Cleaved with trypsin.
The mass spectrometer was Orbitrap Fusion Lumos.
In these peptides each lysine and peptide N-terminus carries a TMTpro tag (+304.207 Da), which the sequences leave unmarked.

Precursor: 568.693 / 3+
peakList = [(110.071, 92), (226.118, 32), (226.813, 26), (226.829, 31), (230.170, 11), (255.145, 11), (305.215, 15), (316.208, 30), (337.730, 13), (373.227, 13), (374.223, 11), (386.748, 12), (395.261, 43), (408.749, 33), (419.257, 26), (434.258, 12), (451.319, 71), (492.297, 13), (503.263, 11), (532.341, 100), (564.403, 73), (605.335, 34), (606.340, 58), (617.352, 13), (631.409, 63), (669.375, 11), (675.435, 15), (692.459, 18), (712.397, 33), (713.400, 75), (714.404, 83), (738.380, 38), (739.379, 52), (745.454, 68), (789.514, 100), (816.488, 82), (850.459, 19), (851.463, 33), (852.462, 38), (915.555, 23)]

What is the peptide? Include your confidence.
{"NLVNAVPQLK": "almost certain"}

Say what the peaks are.
y1 at 451.319; y2 at 564.403; y3 at 692.459; y4 at 789.514; y4^2+ at 395.261; b1 at 419.257; b2 at 532.341; b3 at 631.409; b4 at 745.454; b5 at 816.488; b6 at 915.555; y3-NH3 at 675.435; y4-NH3^2+ at 386.748; internal PQ at 226.118; intact tag at 305.215

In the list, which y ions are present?
y1, y2, y3 and y4.

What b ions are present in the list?
b1, b2, b3, b4, b5 and b6.

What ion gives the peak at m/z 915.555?
Peak m/z 915.555 -> b6: the first 6 residues (NLVNAV), charge 1+.

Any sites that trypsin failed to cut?
Missed sites: 0.